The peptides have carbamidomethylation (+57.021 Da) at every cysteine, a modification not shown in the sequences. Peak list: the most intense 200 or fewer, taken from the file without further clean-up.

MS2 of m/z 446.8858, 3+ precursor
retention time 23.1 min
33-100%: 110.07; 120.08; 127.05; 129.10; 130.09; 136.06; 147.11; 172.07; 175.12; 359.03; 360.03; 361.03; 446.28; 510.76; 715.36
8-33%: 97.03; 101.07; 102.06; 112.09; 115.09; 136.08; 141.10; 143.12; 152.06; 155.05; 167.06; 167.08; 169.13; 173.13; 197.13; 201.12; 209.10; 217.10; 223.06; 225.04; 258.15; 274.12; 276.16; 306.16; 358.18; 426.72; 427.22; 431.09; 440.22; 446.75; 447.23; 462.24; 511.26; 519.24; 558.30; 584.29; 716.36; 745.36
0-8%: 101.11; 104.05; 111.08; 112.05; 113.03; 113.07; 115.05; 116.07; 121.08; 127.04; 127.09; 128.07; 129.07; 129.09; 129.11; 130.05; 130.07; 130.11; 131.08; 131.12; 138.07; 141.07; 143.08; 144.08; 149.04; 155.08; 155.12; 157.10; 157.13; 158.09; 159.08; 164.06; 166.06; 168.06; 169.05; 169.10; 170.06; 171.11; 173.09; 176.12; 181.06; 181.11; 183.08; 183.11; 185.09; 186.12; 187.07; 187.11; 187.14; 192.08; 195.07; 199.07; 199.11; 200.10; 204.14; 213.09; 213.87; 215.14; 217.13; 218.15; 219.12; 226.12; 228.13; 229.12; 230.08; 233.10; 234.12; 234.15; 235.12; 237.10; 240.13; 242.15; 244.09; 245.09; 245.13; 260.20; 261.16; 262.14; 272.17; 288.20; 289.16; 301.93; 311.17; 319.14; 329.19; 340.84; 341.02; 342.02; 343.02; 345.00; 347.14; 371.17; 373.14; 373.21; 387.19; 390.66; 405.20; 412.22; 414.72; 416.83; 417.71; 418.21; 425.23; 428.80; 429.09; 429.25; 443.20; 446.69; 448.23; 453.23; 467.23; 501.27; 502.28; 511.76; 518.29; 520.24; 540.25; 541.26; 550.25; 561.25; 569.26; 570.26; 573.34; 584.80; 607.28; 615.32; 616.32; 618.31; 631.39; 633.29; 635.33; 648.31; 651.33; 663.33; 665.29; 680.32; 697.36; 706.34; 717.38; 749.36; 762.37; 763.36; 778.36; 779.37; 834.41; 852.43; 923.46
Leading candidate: GNFPAHPVNEEK
Probability: 99%
Modifications: none; Monoisotopic mass: 1337.6364 Da; Matched intensity: 39%; Protein match: Isoform 4 of Microtubule-associated protein 4 (MAP4, P27816-4); Residues: 207-218; Protein's organism: Homo sapiens; Order taken from the database: G1-N2
Peak labels: 101.11 -> imm. K, 102.06 -> imm. E, 110.07 -> imm. H, 111.08 -> imm. H+i, 120.08 -> imm. F, 121.08 -> imm. F+i, 129.10 -> y1-H2O, 130.09 -> y1-NH3, 144.08 -> a2, 147.11 -> y1, 155.05 -> b2-NH3, 172.07 -> b2, 258.15 -> y2-H2O, 276.16 -> y2, 306.16 -> internal PAH, 311.17 -> internal PVN, 319.14 -> b3, 340.84 -> y9^3, 358.18 -> y6^2, 373.14 -> internal NEE, 387.19 -> y3-H2O, 405.20 -> y3, 417.71 -> y7-H2O^2, 418.21 -> y7-H2O^2+i, 426.72 -> y7^2, 427.22 -> y7^2+i, 440.22 -> internal PVNE, 448.23 -> internal HPVN, 453.23 -> y8-H2O^2, 462.24 -> y8^2, 502.28 -> internal PAHPV, 510.76 -> y9^2, 511.26 -> y9^2+i, 519.24 -> y4, 520.24 -> y4+i, 584.29 -> y10^2, 584.80 -> y10^2+i, 616.32 -> internal PAHPVN, 618.31 -> y5, 697.36 -> y6-H2O, 715.36 -> y6, 716.36 -> y6+i, 834.41 -> y7-H2O, 852.43 -> y7, 923.46 -> y8

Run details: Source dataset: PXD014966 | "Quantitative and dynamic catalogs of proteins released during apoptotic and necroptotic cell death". The sample derives from Homo sapiens. The digesting enzyme was trypsin. Ion dissociation was performed by HCD.